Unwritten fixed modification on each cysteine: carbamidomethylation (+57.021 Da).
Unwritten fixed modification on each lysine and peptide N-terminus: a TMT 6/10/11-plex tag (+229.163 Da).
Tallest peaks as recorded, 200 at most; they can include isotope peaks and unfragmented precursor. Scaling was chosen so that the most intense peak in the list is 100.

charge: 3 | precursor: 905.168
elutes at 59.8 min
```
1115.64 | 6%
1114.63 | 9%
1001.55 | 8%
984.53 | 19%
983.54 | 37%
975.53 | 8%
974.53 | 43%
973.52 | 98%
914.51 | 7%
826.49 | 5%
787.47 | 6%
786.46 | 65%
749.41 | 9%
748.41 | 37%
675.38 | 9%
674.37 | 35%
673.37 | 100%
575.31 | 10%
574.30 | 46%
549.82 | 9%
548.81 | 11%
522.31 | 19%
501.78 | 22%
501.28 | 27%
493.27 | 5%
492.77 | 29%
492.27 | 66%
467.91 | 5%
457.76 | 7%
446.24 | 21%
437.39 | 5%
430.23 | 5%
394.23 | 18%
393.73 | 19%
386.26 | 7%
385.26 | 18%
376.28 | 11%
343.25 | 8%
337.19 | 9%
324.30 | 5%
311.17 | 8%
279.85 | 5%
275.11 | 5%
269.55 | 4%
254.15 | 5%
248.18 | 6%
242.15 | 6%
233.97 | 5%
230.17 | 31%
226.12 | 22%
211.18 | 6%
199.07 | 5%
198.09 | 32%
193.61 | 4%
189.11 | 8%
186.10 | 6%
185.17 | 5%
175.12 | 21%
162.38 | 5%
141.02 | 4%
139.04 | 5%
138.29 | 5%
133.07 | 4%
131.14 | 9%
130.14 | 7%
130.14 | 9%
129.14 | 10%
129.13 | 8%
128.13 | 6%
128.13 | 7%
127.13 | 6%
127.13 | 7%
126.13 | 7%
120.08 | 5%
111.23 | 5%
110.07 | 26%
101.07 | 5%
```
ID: no confident match
Observed mass: 2712.482 Da

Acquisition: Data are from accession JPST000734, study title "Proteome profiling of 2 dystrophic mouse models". Source species: Mus musculus. Sample conditions: strain: C57BL/6 background; material: tibialis anterior muscle; health: mixed: healthy and Duchenne muscular dystrophy models; time: 80 weeks of age; multiplexed genotypes: wild type, mdx, mdx52 (3 mice each); fraction: IEF fraction 61. The enzyme used for digestion was trypsin. Spectra were recorded on Q Exactive using HCD fragmentation.